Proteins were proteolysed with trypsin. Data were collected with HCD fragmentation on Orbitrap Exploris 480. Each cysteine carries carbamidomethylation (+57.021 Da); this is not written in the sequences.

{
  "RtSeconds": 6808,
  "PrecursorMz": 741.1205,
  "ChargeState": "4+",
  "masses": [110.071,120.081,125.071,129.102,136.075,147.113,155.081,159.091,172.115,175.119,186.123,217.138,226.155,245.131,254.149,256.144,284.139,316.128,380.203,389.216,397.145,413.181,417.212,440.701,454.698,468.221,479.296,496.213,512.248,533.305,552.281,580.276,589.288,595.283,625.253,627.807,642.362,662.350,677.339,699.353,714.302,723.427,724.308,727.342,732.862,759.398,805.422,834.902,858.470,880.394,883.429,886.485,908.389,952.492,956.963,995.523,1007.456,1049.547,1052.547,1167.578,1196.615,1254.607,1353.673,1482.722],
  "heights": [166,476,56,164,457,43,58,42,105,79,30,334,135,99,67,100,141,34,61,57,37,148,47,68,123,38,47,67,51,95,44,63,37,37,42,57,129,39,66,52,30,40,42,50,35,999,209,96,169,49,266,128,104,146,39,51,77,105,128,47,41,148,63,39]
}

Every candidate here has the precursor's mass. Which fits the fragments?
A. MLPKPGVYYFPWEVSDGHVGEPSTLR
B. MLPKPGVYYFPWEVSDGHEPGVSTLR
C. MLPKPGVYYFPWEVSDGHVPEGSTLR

Answer C: MLPKPGVYYFPWEVSDGHVPEGSTLR.

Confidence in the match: 99%
Assignments: H immonium = 110.071; F immonium = 120.081; Y immonium = 136.075; internal PG = 155.081; W immonium = 159.091; y1 = 175.119; y3-18^2 = 186.123; a2 = 217.138; internal PK = 226.155; b2 = 245.131; internal PGV = 254.149; internal PW-28 = 256.144; internal PW = 284.139; internal WE = 316.128; y7^2 = 380.203; internal SDGH = 397.145; internal PWE = 413.181; internal PGVY = 417.212; internal PKPGV = 479.296; internal PWEV = 512.248; y5 = 533.305; internal PGVYY = 580.276; y16^3 = 589.288; y12^2 = 627.807; internal PKPGVY = 642.362; y6 = 662.350; y13^2 = 677.339; b7 = 723.427; internal PGVYYF = 727.342; y14-18^2 = 732.862; y7 = 759.398; y15^2 = 834.902; y8 = 858.470; y16^2 = 883.429; b8 = 886.485; y17^2 = 956.963; y9 = 995.523; b9 = 1049.547; y10 = 1052.547; y11 = 1167.578; b10 = 1196.615; y12 = 1254.607; y13 = 1353.673; y14 = 1482.722